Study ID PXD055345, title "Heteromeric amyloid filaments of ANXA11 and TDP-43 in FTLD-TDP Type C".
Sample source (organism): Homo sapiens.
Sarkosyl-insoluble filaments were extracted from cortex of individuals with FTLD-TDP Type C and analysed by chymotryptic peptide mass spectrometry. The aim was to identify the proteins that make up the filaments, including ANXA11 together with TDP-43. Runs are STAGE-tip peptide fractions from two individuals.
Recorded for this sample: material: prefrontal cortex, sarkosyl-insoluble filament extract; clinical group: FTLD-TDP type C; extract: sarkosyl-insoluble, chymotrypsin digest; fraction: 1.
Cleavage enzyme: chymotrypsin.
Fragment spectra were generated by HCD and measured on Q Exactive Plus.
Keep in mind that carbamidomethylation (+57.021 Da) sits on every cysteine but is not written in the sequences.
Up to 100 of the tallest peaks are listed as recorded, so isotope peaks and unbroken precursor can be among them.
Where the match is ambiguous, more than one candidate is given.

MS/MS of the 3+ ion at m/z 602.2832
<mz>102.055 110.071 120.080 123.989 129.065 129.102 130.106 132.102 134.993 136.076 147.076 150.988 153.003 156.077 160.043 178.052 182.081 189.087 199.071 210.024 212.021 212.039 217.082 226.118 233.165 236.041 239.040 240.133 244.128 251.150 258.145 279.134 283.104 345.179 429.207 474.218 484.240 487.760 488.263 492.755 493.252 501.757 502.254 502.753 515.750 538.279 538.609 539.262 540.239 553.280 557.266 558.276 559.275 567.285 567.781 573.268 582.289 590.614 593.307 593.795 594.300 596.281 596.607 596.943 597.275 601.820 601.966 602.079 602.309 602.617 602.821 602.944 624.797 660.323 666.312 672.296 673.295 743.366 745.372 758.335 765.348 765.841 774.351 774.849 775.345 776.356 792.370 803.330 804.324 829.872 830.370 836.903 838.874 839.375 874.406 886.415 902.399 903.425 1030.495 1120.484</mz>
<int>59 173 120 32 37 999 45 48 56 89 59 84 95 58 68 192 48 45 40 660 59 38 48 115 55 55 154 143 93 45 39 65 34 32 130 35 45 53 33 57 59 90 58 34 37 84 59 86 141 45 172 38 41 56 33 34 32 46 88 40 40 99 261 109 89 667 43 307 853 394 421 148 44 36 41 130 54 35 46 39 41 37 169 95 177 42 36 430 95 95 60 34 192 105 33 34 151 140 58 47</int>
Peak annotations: 429.207 is y3, 557.266 is y4, 279.134 is y4++, 672.296 is y5, 803.330 is y6, 902.399 is y7, 1030.495 is y8, 515.750 is y8++, 573.268 is y9++, 666.312 is y11++, 774.351 is y13++, 838.874 is y14++, 258.145 is b2, 345.179 is b3, 474.218 is b4, 660.323 is b6, 775.345 is b7, 903.425 is b8, 501.757 is b9++, 567.285 is b10++, 624.797 is b11++, 283.104 is y2-H2O, 539.262 is y4-H2O, 540.239 is y4-NH3, 765.348 is y13-H2O++, 829.872 is y14-H2O++, 240.133 is b2-H2O, 886.415 is b8-NH3, 492.755 is b9-H2O++, 493.252 is b9-NH3++, 558.276 is b10-H2O++, 596.281 is parent-H2O+++, 596.607 is parent-NH3+++, 189.087 is int(ES-CO), 199.071 is int(ES-H2O), 217.082 is int(ES), 244.128 is int(DK), 102.055 is E immonium, 110.071 is H immonium, 502.254 is b9++ isotope, 502.753 is b9++ 2nd isotope, 596.943 is parent-NH3+++ isotope, 597.275 is parent-NH3+++ 2nd isotope, 673.295 is y5 isotope, 774.849 is y13++ isotope, 830.370 is y14-H2O++ isotope, 839.375 is y14++ isotope
Rank 1: KESESVDKVMDQKEH(ox)
Assignment confidence: 99%
Modified residues: oxidation on H15 | Precursor error: -1.7 ppm | Backbone bonds with an ion: 11 of 14 | Source protein: Heterogeneous nuclear ribonucleoprotein D0 (HNRNPD, Q14103) | Protein's organism: Homo sapiens | Measured neutral mass: 1803.828 Da | Order not shown by the fragments: S5-V6, K13-H15